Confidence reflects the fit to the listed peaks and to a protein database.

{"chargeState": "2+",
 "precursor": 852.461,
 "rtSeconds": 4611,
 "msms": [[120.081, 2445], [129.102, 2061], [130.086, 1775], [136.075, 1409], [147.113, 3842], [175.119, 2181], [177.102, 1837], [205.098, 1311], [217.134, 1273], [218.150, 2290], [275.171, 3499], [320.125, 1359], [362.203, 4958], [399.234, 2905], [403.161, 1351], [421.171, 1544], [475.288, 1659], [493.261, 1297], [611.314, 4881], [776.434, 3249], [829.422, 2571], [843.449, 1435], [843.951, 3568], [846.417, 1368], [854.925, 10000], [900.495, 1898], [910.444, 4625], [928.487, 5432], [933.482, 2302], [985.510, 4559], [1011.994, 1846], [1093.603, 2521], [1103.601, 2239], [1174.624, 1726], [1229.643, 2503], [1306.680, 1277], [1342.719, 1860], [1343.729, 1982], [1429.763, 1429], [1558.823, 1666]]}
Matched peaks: 147.113 = y1, 218.150 = y2, 275.171 = y3, 362.203 = y4, 475.288 = y5, 776.434 = y8, 1093.603 = y11, 399.234 = b3, 611.314 = b5, 829.422 = b7, 928.487 = b8, 985.510 = b9, 493.261 = b9²⁺, 1229.643 = b11, 1342.719 = b12, 129.102 = y1-H2O, 130.086 = y1-NH3, 900.495 = a8, 843.449 = prec-H2O²⁺, 843.951 = prec-NH3²⁺, 120.081 = immonium F, 1343.729 = b12 isotope
Putative peptide: RIEPDFAVGPFLSGAK, 99%
Share of listed intensity explained: 61%
Backbone bonds with an ion: 10 of 15
Source protein: Import inner membrane translocase, subunit Tim44 (Pden_2786, A1B5S6)
Observed mass: 1702.907 Da
Apparently also in the isolation window: GFDTLWQPGQDHAGIATQMVVER (3+, m/z 852.75): 175.119 = y1, 205.098 = b2, 320.125 = b3, 421.171 = b4, 933.482 = y8, 1174.624 = y11

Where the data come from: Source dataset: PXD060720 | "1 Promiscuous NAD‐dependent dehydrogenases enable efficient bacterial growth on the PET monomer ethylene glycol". In terms of species, the sample is from Paracoccus denitrificans SD1. Experimental condition: material: cells. Protein digestion was performed with trypsin. Mass spectrometer Orbitrap Exploris 480, fragmentation HCD.